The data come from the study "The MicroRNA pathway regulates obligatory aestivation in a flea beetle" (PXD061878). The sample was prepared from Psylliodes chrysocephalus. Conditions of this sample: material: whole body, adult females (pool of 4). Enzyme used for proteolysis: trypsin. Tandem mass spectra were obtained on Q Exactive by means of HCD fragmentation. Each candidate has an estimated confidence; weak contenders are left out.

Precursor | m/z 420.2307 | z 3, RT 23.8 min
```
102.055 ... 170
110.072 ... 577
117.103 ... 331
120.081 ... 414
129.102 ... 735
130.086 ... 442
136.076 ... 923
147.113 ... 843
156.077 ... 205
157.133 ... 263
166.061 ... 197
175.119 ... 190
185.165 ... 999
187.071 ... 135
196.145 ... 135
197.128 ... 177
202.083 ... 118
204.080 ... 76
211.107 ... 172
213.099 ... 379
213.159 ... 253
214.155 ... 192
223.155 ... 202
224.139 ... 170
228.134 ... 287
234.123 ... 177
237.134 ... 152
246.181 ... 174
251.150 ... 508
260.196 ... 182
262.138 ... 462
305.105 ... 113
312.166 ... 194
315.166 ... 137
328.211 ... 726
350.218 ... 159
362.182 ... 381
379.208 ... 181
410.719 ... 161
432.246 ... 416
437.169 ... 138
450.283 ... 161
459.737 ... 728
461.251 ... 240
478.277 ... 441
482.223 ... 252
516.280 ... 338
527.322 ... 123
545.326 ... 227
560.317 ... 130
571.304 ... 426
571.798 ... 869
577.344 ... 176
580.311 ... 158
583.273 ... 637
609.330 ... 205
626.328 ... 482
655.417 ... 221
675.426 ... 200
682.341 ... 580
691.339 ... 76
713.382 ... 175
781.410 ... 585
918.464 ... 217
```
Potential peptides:
1. VQLHVVTGYDK [high, 99%]
Modified residues: none | Mass error: -1.2 ppm | Cleavages seen: 9 of 10 | Protein: Thioredoxin domain-containing protein 17 (PSYICH_LOCUS2446, A0A9P0G9C1) | Position in protein: 19-29 | Taxon: Psylliodes chrysocephalus | Measured neutral mass: 1257.670 Da | Termini: one end was not made by the enzyme
What each peak is:
- 110.07: immonium H
- 129.10: y1-H2O
- 130.09: y1-NH3
- 136.08: immonium Y
- 147.11: y1
- 211.11: b2-NH3
- 223.16: int(LH-CO)
- 228.13: b2
- 237.13: int(HV)
- 251.15: int(LH)
- 262.14: y2
- 350.22: int(LHV)
- 379.21: int(QLH)
- 437.17: int(TGYD)
- 450.28: a4
- 459.74: y8^2
- 461.25: b4-NH3
- 478.28: b4
- 482.22: y4
- 516.28: y9^2
- 560.32: b5-NH3
- 571.30: y10-H2O^2
- 571.80: y10-NH3^2
- 577.34: b5
- 580.31: y10^2
- 583.27: y5
- 682.34: y6
- 781.41: y7
- 918.46: y8